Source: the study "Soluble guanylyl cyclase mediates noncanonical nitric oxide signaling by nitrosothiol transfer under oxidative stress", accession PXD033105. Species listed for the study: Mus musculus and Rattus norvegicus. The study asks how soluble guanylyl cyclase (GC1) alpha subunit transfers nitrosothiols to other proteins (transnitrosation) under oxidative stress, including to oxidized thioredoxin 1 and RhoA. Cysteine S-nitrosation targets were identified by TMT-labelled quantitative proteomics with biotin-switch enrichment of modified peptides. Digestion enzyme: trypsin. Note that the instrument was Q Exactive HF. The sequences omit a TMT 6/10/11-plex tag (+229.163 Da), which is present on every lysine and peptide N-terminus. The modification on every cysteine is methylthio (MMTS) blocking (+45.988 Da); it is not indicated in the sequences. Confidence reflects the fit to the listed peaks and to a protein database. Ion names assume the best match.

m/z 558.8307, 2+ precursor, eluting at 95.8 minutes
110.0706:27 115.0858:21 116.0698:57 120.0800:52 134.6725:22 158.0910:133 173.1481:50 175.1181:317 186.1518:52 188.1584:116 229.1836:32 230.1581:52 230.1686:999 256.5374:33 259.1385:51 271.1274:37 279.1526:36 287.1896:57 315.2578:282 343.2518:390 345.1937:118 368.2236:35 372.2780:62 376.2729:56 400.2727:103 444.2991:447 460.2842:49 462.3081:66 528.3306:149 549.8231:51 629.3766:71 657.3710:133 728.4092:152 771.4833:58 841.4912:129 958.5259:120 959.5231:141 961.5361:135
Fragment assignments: 175.12: y1 +R; 460.28: y4 +ALT; 287.19: b1 +G; 400.27: b2 +I; 528.33: b3 +Q; 657.37: b4 +E; 728.41: b5 +A; 841.49: b6 +L; 158.09: y1-NH3; 259.14: y2-NH3; 372.28: a2; 629.38: a4; 549.82: prec-H2O²⁺; 230.17: tag ion
Potential peptides: {"GIQEALTR": 0.99}
PTMs: only the fixed ones; Calculated monoisotopic mass: 1115.6502 Da; Precursor mass error: -3.0 ppm; Explained intensity: 50%; Bond coverage: 7 of 7; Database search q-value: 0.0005; Observed mass: 1115.647 Da